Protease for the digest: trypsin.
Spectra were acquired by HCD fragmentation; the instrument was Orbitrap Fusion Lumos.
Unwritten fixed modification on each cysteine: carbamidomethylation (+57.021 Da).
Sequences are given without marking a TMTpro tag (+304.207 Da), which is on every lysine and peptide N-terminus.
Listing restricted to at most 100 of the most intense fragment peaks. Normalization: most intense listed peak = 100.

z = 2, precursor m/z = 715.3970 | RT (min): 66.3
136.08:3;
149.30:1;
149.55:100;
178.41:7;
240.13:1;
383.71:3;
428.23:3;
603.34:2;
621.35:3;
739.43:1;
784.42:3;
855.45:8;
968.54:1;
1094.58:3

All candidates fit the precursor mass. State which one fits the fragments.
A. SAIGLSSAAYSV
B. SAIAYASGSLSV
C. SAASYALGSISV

Option: C; peptide: SAASYALGSISV.

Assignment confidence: 0.90
Fragment annotation: 136.08 imm Y, 603.34 b4-H2O, 621.35 b4, 784.42 b5, 855.45 b6, 968.54 b7, 1094.58 b9-H2O